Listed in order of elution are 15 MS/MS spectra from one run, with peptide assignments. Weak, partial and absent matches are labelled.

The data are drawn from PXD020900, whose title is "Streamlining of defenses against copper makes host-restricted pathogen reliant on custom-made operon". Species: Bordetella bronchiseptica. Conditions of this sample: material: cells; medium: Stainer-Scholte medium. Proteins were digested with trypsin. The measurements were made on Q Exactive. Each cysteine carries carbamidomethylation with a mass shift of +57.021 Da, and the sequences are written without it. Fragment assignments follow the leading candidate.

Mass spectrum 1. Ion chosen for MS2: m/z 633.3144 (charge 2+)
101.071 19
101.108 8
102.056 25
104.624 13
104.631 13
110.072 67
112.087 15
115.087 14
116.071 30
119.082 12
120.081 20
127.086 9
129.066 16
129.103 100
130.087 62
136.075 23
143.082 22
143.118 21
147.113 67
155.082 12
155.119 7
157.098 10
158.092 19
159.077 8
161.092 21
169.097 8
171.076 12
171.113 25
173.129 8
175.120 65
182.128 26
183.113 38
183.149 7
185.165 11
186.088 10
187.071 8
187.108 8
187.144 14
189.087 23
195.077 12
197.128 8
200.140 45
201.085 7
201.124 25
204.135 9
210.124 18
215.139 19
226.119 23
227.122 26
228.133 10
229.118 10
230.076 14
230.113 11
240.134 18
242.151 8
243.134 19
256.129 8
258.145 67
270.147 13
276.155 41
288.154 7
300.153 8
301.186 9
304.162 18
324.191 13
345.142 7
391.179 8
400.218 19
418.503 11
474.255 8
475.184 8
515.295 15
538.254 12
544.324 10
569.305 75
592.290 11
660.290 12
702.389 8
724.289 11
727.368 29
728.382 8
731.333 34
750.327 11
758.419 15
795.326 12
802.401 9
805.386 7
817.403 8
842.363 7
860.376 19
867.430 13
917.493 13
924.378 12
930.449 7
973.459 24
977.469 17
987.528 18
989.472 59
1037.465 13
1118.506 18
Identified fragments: 147.11 -> y1 +K, 276.16 -> y2 +E, 391.18 -> y3 +D, 538.25 -> y4 +F, 750.33 -> y6 +PD, 977.47 -> y8 +AR, 189.09 -> b2 +ST, 288.15 -> b3 +V, 515.30 -> b5 +AR, 727.37 -> b7 +PD, 989.47 -> b9 +FD, 1118.51 -> b10 +E, 129.10 -> y1-H2O, 130.09 -> y1-NH3, 258.15 -> y2-H2O, 171.08 -> b2-H2O, 270.15 -> b3-H2O, 161.09 -> a2, 475.18 -> internal PDFD, 101.11 -> K immonium, 102.06 -> E immonium, 112.09 -> R-NH3 immonium, 120.08 -> F immonium
Ranking:
1. STVARPDFDEK as its M+1 isotope (prob. 99%)

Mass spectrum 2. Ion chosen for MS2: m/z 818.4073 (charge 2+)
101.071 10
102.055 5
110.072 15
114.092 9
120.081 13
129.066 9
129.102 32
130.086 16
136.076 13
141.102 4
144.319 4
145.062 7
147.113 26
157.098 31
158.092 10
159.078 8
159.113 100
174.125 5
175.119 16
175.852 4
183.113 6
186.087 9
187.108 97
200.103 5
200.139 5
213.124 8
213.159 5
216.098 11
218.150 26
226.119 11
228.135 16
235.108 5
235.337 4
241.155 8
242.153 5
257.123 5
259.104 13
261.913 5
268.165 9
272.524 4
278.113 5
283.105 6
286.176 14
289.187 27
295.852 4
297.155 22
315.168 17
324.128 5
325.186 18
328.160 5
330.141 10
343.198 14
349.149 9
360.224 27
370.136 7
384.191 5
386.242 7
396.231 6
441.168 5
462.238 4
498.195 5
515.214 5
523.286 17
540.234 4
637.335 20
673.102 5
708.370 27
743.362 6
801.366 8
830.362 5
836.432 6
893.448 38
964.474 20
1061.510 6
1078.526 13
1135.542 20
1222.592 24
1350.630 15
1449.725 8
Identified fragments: 147.11 -> y1 +K, 218.15 -> y2 +A, 289.19 -> y3 +A, 360.22 -> y4 +A, 523.29 -> y5 +Y, 637.34 -> y6 +N, 708.37 -> y7 +A, 836.43 -> y8 +Q, 893.45 -> y9 +G, 964.47 -> y10 +A, 1078.53 -> y11 +N, 1135.54 -> y12 +G, 1222.59 -> y13 +S, 1350.63 -> y15 +GA, 1449.73 -> y16 +V, 187.11 -> b2 +SV, 286.18 -> b3 +V, 343.20 -> b4 +G, 743.36 -> b9, 129.10 -> y1-H2O, 130.09 -> y1-NH3, 200.14 -> y2-H2O, 1061.51 -> y11-NH3, 268.17 -> b3-H2O, 325.19 -> b4-H2O, 396.23 -> b5-H2O, 159.11 -> a2, 129.07 -> internal GA, 145.06 -> internal SG, 157.10 -> internal VG, 158.09 -> internal NA-CO, 159.08 -> internal AS, 186.09 -> internal NA, 200.10 -> internal QA, 216.10 -> internal GAS, 228.14 -> internal VGA, 235.11 -> internal YA, 257.12 -> internal AGQ, 259.10 -> internal SGN, 278.11 -> internal NY, 315.17 -> internal VGAS, 328.16 -> internal AGQA, 330.14 -> internal ASGN, 349.15 -> internal ANY, 101.07 -> Q immonium, 136.08 -> Y immonium
Ranking:
1. SVVGASGNAGQANYAAAK (prob. 99%)

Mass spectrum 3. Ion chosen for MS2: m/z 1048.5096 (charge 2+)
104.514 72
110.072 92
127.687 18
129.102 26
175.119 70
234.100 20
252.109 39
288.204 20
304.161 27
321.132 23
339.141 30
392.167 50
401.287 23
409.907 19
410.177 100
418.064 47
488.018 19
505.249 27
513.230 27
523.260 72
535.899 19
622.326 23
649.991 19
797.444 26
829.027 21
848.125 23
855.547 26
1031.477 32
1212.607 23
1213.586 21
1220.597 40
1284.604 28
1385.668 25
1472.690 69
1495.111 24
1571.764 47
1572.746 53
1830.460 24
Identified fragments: 175.12 -> y1 +R, 288.20 -> y2 +L, 401.29 -> y3 +I, 797.44 -> y6 +CHV, 1213.59 -> y10, 1284.60 -> y11 +A, 1385.67 -> y12 +T, 1472.69 -> y13 +S, 1571.76 -> y14 +V, 252.11 -> b3 +GGH, 339.14 -> b4 +S, 410.18 -> b5 +A, 523.26 -> b6 +I, 622.33 -> b7 +V, 234.10 -> b3-H2O, 321.13 -> b4-H2O, 392.17 -> b5-H2O, 505.25 -> b6-H2O, 110.07 -> H immonium
Ranking:
1. GGHSAIVSTAGN(deam)EDCHVILR as its M+2 isotope (prob. 90%)

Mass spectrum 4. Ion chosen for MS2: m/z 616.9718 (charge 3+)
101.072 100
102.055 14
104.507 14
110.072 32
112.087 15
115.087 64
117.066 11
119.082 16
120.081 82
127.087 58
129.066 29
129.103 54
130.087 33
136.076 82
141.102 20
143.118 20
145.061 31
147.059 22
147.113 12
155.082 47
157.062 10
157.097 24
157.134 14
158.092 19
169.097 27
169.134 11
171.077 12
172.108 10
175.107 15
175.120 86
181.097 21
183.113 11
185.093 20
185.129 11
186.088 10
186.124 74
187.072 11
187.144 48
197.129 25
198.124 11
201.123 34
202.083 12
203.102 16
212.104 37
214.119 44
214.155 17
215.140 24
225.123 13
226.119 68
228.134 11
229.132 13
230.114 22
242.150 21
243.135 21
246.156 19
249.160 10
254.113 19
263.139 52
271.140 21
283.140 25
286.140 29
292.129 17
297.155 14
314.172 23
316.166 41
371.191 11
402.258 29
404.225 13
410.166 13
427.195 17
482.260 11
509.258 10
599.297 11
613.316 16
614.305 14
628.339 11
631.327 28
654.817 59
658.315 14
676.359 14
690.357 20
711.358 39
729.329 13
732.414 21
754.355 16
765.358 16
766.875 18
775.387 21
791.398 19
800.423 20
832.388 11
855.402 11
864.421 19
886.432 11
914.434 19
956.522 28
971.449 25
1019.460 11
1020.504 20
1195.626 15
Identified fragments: 175.12 -> y1 +R, 402.26 -> y3 +AR, 631.33 -> y6 +GGD, 316.17 -> y6++, 509.26 -> y10++, 654.82 -> y12++ +YQ, 711.36 -> y13++ +I, 775.39 -> y14++ +Q, 145.06 -> b2 +SG, 202.08 -> b3 +G, 427.20 -> b5 +PQ, 158.09 -> y1-NH3, 613.32 -> y6-H2O, 614.31 -> y6-NH3, 729.33 -> y7-NH3, 766.88 -> y14-NH3++, 410.17 -> b5-NH3, 914.43 -> b9-H2O, 971.45 -> b10-H2O, 117.07 -> a2, 212.10 -> internal GGP, 283.14 -> internal GPQ, 286.14 -> internal GLD, 101.07 -> Q immonium, 112.09 -> R-NH3 immonium, 136.08 -> Y immonium
Ranking:
1. SGGPQIYQTGLDGGDARR as its M+1 isotope (prob. 99%)

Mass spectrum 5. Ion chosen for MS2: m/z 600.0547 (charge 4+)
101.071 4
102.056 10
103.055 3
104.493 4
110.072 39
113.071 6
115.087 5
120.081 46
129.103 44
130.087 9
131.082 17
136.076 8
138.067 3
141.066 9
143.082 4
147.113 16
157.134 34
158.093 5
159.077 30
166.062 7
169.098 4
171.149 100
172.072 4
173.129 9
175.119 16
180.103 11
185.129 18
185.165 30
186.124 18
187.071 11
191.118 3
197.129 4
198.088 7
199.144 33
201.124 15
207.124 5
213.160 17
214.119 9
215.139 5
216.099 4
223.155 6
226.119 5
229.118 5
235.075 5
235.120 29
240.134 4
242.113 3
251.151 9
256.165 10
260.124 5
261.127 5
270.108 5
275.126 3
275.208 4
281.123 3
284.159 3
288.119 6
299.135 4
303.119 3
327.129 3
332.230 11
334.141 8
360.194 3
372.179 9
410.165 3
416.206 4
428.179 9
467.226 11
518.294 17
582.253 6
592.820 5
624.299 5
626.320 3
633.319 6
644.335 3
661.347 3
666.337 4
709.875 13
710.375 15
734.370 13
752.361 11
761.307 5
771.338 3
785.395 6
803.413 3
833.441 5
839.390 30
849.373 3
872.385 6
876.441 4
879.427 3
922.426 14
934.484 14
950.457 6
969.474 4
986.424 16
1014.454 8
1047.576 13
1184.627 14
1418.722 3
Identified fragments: 147.11 -> y1 +K, 275.21 -> y2 +K, 332.23 -> y3 +G, 518.29 -> y5 +GE, 633.32 -> y6 +D, 734.37 -> y7 +T, 833.44 -> y8 +V, 934.48 -> y9 +T, 1047.58 -> y10 +L, 1184.63 -> y11 +H, 592.82 -> y11++, 661.35 -> y12++ +H, 709.88 -> y13++ +P, 876.44 -> y16++ +FAD, 969.47 -> y18++ +GE, 199.14 -> b2 +VV, 129.10 -> y1-H2O, 130.09 -> y1-NH3, 626.32 -> b7-H2O, 171.15 -> a2, 198.09 -> internal GTG-H2O, 216.10 -> internal GTG, 242.11 -> internal TGT-H2O, 260.12 -> internal TGT, 270.11 -> internal TGE-H2O, 288.12 -> internal TGE, 334.14 -> internal GEF, 372.18 -> internal PHH, 102.06 -> E immonium, 110.07 -> H immonium, 120.08 -> F immonium, 710.38 -> y13++ iso1
Ranking:
1. VVTGTGEFADPHHLTVTDGEGKK as its M+2 isotope (prob. 99%)

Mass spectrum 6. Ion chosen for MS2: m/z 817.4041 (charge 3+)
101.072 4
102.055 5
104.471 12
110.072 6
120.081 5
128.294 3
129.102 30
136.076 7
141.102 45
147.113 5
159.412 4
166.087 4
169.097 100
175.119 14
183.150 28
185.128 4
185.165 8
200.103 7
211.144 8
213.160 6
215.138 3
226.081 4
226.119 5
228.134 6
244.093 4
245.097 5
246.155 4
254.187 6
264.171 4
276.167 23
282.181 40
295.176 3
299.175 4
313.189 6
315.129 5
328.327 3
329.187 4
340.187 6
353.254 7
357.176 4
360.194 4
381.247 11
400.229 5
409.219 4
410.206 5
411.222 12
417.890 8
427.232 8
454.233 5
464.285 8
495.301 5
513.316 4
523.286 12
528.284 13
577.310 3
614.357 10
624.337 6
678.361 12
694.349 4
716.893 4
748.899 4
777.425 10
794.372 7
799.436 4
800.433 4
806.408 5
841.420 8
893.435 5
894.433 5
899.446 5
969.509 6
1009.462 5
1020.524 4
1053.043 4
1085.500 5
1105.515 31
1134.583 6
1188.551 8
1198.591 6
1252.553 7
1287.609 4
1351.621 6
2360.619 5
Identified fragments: 175.12 -> y1 +R, 246.16 -> y2 +A, 577.31 -> y5 +LAM(ox), 678.36 -> y6 +T, 841.42 -> y7 +Y, 969.51 -> y8 +K, 1198.59 -> y10 +ND, 748.90 -> y13++ +GLK, 806.41 -> y14++ +N(deam), 169.10 -> b2 +AP, 282.18 -> b3 +I, 411.22 -> b4 +E, 400.23 -> y4-CH4SO, 513.32 -> y5-CH4SO, 614.36 -> y6-CH4SO, 777.43 -> y7-CH4SO, 1134.58 -> y10-CH4SO, 716.89 -> y13-CH4SO++, 264.17 -> b3-H2O, 141.10 -> a2, 254.19 -> a3, 315.13 -> internal NEA, 340.19 -> internal PIE, 357.18 -> internal IEN, 102.06 -> E immonium, 136.08 -> Y immonium
Ranking:
1. APIENEANN(deam)GLKNDKYTLAM(ox)AR (prob. 90%)

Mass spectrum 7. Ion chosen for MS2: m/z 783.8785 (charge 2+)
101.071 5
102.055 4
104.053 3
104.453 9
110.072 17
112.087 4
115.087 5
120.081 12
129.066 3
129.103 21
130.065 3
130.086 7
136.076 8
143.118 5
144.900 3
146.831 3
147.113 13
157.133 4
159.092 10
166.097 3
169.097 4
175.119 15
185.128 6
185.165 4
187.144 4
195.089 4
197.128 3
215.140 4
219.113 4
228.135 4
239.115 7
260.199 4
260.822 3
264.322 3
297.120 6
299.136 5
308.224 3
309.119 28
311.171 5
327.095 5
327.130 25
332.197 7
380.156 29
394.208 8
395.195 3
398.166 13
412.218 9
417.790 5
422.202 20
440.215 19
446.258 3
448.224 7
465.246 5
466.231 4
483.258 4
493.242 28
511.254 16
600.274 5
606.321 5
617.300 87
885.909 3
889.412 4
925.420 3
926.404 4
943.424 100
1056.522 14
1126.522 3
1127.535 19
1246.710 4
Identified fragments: 175.12 -> y1 +R, 617.30 -> y6, 943.42 -> y9 +PND, 1056.52 -> y10 +I, 1127.54 -> y11 +A, 327.13 -> b4, 440.22 -> b5 +I, 511.25 -> b6 +A, 600.27 -> y6-NH3, 925.42 -> y9-H2O, 926.40 -> y9-NH3, 309.12 -> b4-H2O, 422.20 -> b5-H2O, 493.24 -> b6-H2O, 606.32 -> b7-H2O, 299.14 -> a4, 412.22 -> a5, 483.26 -> a6, 101.07 -> internal GA-CO, 129.07 -> internal GA, 157.13 -> internal IA-CO, 185.13 -> internal IA, 187.14 -> internal TI-CO, 197.13 -> internal TI-H2O, 215.14 -> internal TI, 112.09 -> R-NH3 immonium
Ranking:
1. D(-h2o)GATIAIPNDPSNSGR (prob. 35%)

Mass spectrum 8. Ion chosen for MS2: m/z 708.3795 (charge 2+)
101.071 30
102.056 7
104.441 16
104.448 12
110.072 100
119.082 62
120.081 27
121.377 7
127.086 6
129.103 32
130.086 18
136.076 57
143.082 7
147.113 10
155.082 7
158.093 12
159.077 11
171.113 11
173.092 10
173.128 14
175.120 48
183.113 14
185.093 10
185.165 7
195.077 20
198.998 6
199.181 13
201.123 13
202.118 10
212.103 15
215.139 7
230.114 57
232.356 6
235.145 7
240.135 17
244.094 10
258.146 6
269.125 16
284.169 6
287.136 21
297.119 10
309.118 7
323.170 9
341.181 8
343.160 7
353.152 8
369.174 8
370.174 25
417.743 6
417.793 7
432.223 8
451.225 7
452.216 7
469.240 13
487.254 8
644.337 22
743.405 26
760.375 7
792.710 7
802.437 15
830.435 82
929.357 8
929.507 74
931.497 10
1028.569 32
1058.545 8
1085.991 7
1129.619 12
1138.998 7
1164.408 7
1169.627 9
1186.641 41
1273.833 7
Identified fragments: 175.12 -> y1 +R, 644.34 -> y6, 743.41 -> y7 +V, 830.44 -> y8 +S, 929.51 -> y9 +V, 1028.57 -> y10 +V, 1129.62 -> y11 +T, 1186.64 -> y12 +G, 230.11 -> b2 +TQ, 287.14 -> b3 +G, 487.25 -> b5 +TV, 158.09 -> y1-NH3, 1169.63 -> y12-NH3, 212.10 -> b2-H2O, 269.13 -> b3-H2O, 370.17 -> b4-H2O, 469.24 -> b5-H2O, 202.12 -> a2, 159.08 -> internal GT, 171.11 -> internal GI, 173.13 -> internal TV-CO, 183.11 -> internal TV-H2O, 201.12 -> internal TV, 215.14 -> internal IT, 240.14 -> internal GTV-H2O, 258.15 -> internal GTV, 101.07 -> Q immonium
Ranking:
1. TQGTVVSVTD(-h2o)GITR (prob. 70%)
2. TQGTVVSVT(-h2o)DGITR (prob. 10%)
3. TQGTVVSVTDGIT(-h2o)R (prob. 10%)
These differ only in where the modification sits.

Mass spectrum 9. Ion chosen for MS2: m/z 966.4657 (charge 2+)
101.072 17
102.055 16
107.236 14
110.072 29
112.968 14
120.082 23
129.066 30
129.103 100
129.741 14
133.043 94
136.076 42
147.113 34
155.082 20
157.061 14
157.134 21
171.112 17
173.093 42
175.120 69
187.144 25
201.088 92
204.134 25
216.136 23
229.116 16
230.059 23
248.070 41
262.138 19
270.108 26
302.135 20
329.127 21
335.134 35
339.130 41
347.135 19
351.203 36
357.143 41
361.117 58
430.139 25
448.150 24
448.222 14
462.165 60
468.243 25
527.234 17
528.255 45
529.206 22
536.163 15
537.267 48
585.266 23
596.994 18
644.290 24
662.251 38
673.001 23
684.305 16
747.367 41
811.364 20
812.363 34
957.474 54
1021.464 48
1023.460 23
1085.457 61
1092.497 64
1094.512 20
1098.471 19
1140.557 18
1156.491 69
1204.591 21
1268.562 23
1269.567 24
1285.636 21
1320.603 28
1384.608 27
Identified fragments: 147.11 -> y1 +K, 204.13 -> y2 +G, 351.20 -> y3 +F, 585.27 -> y5 +SM(ox), 811.36 -> y7 +PE, 1098.47 -> y10 +SEA, 1268.56 -> y12 +GI, 216.14 -> b2 +SK, 129.10 -> y1-H2O, 747.37 -> y7-CH4SO, 1204.59 -> y12-CH4SO, 102.06 -> E immonium, 120.08 -> F immonium, 136.08 -> Y immonium, 812.36 -> y7 iso1, 1269.57 -> y12 iso1
Ranking:
1. SKGNYIGISEAPESM(ox)FGK as its M+1 isotope (prob. 80%)

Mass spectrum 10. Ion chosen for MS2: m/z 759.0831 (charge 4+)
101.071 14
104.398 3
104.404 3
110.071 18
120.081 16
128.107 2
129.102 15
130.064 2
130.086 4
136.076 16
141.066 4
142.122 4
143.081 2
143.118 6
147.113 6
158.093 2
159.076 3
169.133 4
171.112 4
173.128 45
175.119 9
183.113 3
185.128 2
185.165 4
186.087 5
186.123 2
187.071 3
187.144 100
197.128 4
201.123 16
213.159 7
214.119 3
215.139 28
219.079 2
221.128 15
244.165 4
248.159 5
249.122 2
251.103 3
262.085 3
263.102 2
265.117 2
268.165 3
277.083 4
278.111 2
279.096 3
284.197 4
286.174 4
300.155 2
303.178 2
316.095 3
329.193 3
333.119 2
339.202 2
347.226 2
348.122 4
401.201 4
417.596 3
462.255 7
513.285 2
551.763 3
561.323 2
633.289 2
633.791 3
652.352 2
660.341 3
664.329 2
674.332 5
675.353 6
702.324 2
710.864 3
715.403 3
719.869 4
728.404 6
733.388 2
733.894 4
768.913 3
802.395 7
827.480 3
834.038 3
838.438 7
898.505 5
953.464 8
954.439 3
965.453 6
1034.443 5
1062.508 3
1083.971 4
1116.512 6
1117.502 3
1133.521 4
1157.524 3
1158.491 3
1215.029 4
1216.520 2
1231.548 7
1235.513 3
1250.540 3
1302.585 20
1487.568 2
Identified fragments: 175.12 -> y1 +R, 674.33 -> y6, 802.40 -> y7 +Q, 551.76 -> y9++ +HY, 633.29 -> y10++ +Y, 954.44 -> y16++, 1083.97 -> y18++ +VC, 1157.52 -> y19++ +F, 1215.03 -> y20++ +D, 1250.54 -> y21++ +A, 834.04 -> y21+++, 201.12 -> b2 +TV, 965.45 -> b9, 1034.44 -> b18++, 158.09 -> y1-NH3, 183.11 -> b2-H2O, 1235.51 -> b12-H2O, 173.13 -> a2, 244.17 -> a3, 101.07 -> Q immonium, 110.07 -> H immonium, 120.08 -> F immonium, 136.08 -> Y immonium, 633.79 -> y10++ iso1
Ranking:
1. TVANM(ox)ADFVCGANREDYHYQGANWAR as its M+1 isotope (prob. 80%)
2. TVAN(deam)M(ox)ADFVCGANREDYHYQGANWAR (prob. 20%)
A deamidated peptide is hard to tell from a heavier isotope of the unmodified one.

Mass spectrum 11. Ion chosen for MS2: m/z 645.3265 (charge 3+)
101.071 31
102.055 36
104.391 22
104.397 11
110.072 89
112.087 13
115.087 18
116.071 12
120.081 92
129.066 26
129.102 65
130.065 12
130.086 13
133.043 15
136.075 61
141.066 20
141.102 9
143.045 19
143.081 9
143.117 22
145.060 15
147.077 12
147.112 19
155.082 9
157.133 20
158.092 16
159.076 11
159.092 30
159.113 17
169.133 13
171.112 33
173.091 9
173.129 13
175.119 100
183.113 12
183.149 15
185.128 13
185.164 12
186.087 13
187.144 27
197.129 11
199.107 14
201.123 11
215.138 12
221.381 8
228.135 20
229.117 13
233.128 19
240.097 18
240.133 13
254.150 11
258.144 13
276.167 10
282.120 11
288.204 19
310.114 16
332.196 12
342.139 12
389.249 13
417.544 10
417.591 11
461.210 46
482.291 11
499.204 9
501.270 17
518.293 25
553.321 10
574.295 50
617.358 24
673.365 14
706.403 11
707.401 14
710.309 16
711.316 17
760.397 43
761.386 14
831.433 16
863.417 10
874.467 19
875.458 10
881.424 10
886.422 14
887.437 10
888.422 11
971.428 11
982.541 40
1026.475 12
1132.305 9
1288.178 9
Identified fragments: 175.12 -> y1 +R, 461.21 -> y4 +GND, 574.30 -> y5 +L, 673.37 -> y6 +V, 760.40 -> y7 +S, 831.43 -> y8 +A, 145.06 -> b2 +SG, 158.09 -> y1-NH3, 342.14 -> b5-H2O, 112.09 -> R-NH3 immonium
Ranking:
1. SGGSAIKDGDTLASVLGNDR as its M+1 isotope (prob. 90%)

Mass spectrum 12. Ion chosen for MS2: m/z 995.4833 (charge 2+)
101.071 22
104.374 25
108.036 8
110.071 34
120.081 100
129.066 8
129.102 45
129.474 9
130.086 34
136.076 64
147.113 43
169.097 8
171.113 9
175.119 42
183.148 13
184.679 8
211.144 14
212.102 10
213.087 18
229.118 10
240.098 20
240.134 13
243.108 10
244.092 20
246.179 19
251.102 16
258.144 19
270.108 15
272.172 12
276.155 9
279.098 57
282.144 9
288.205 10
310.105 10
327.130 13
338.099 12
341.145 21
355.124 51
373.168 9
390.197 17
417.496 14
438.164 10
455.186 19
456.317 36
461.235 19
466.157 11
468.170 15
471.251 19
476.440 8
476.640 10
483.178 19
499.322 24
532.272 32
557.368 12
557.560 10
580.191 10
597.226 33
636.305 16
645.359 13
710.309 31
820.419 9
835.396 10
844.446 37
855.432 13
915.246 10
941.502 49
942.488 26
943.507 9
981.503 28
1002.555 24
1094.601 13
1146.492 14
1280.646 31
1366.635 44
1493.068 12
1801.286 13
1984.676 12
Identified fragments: 147.11 -> y1 +K, 276.16 -> y2 +E, 390.20 -> y3 +N, 461.24 -> y4 +A, 532.27 -> y5 +A, 645.36 -> y6 +I, 844.45 -> y8 +AQ, 981.50 -> y9 +H, 1094.60 -> y10 +L, 1280.65 -> y12 +AD, 240.10 -> b2 +(fo)-NP, 355.12 -> b3 +D, 483.18 -> b4 +Q, 597.23 -> b5 +N, 710.31 -> b6 +I, 129.10 -> y1-H2O, 130.09 -> y1-NH3, 258.14 -> y2-H2O, 373.17 -> y3-NH3, 338.10 -> b3-NH3, 466.16 -> b4-NH3, 212.10 -> a2, 327.13 -> a3, 455.19 -> a4, 341.15 -> internal PDQ, 101.07 -> Q immonium, 110.07 -> H immonium
Ranking:
1. (fo)-NPDQNIADLHAQIAANEK (prob. 90%)

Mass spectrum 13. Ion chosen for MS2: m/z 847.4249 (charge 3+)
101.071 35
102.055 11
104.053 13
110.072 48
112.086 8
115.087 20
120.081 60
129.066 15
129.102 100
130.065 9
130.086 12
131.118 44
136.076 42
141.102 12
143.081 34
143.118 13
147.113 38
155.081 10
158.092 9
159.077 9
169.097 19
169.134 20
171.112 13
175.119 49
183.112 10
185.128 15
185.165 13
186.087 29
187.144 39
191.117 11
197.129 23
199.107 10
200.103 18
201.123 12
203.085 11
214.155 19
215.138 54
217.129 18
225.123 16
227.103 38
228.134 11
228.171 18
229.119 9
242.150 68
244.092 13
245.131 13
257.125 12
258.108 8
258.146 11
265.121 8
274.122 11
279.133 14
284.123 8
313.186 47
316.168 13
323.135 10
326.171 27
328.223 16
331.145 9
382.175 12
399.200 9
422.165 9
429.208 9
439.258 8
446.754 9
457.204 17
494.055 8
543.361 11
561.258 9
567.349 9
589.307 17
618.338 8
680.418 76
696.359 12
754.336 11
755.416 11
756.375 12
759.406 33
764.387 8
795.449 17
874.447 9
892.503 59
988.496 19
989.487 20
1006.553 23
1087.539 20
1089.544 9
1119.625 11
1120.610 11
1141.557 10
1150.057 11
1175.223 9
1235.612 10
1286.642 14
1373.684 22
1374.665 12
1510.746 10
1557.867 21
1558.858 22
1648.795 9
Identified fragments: 175.12 -> y1 +R, 589.31 -> y5, 759.41 -> y7 +GL, 874.45 -> y8 +D, 988.50 -> y9 +N, 1087.54 -> y10 +V, 1286.64 -> y12 +QA, 1373.68 -> y13 +S, 1510.75 -> y14 +H, 242.15 -> b2 +LQ, 313.19 -> b3 +A, 158.09 -> y1-NH3, 429.21 -> y8-NH3++, 1141.56 -> y11-NH3, 225.12 -> b2-NH3, 1235.61 -> b12-H2O, 1648.80 -> b16-NH3, 214.16 -> a2, 274.12 -> internal AAM, 316.17 -> internal AML, 331.15 -> internal QAM, 101.07 -> Q immonium, 104.05 -> M immonium, 110.07 -> H immonium, 112.09 -> R-NH3 immonium
Ranking:
1. LQAMLAAMAQHSQAVNDGLAQQSR as its M+1 isotope (prob. 90%)

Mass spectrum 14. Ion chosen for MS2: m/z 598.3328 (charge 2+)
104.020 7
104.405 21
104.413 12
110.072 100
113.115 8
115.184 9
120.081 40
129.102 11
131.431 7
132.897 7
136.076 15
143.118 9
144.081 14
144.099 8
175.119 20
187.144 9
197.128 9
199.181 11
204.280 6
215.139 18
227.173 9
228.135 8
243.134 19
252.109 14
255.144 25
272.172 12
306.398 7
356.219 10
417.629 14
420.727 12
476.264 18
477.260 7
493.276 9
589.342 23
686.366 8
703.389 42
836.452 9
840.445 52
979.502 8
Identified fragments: 175.12 -> y1 +R, 272.17 -> y2 +P, 476.26 -> y4 +GF, 589.34 -> y5 +L, 703.39 -> y6 +N, 840.45 -> y7 +H, 420.73 -> y7++, 243.13 -> b2 +(fo)-TI, 356.22 -> b3 +I, 493.28 -> b4 +H, 255.14 -> y2-NH3, 686.37 -> y6-NH3, 215.14 -> a2, 199.18 -> internal II-CO, 227.17 -> internal II, 228.14 -> internal NL, 252.11 -> internal HN, 110.07 -> H immonium, 120.08 -> F immonium
Ranking:
1. (fo)-TIIHNLGFPR (prob. 90%)

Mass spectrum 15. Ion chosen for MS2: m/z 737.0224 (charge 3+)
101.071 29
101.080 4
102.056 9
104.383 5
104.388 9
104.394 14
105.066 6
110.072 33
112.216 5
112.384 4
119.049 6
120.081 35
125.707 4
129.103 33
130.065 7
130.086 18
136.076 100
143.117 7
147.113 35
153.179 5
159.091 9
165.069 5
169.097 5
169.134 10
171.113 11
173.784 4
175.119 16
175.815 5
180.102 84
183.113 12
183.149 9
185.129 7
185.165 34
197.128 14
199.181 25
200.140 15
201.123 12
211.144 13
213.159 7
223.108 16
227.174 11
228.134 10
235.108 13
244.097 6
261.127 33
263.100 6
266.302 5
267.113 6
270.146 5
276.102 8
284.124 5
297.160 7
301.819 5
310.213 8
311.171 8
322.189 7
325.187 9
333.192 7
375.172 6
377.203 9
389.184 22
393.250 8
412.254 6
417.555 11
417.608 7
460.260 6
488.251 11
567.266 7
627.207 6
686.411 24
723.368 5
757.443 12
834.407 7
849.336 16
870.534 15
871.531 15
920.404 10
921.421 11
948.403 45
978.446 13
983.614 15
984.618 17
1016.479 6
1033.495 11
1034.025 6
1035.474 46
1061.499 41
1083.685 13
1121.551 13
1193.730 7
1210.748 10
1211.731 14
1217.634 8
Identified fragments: 147.11 -> y1 +K, 393.25 -> y3 +FV, 197.13 -> y3++, 834.41 -> y7, 921.42 -> y8 +S, 978.45 -> y9 +G, 1035.47 -> y10 +G, 263.10 -> b2 +DF, 849.34 -> b7, 948.40 -> b8 +V, 1061.50 -> b9 +L, 129.10 -> y1-H2O, 130.09 -> y1-NH3, 235.11 -> a2, 920.40 -> a8, 1033.50 -> a9, 228.13 -> internal LGG, 102.06 -> E immonium, 120.08 -> F immonium
Ranking:
1. DFEDRDAVLLGGSTD(-h2o)NEFVK (prob. 65%)
2. DFEDRDAVLLGGSTDNE(-h2o)FVK (prob. 15%)
3. DFEDRDAVLLGGST(-h2o)DNEFVK (prob. 10%)
These differ only in where the modification sits.